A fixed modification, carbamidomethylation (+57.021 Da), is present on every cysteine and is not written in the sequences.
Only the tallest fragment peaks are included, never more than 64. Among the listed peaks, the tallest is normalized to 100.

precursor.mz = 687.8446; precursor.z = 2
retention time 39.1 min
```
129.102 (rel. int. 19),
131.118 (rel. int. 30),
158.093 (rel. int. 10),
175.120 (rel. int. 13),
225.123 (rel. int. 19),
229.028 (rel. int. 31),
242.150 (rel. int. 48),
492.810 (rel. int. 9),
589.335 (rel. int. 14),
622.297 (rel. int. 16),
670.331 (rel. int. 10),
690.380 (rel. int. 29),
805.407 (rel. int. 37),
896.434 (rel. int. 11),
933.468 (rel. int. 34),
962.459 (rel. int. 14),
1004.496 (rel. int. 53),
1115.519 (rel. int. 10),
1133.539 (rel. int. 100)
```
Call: LQEAQDTTEALR
ID confidence: firm
Could also be: none in contention
Elemental formula: C56H95N17O23
Theoretical neutral mass: 1373.6787 Da
Mass error: -2.9 ppm
Bond coverage: 7 of 11
Taxon: Homo sapiens
Measured neutral mass: 1373.675 Da
Peak annotations:
mz,ion
1133.54,y10
1004.50,y9
242.15,b2
805.41,y7
933.47,y8
690.38,y6
225.12,b2-NH3
622.30,y11-H2O++
589.34,y5
175.12,y1
1115.52,y10-H2O
158.09,y1-NH3

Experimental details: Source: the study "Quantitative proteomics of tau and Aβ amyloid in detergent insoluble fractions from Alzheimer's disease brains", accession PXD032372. Sample organism: Homo sapiens. Conditions of this sample: material: frontal cortex; clinical group: Alzheimer's disease. Digestion: trypsin. MS/MS on Orbitrap Eclipse, fragmentation by HCD.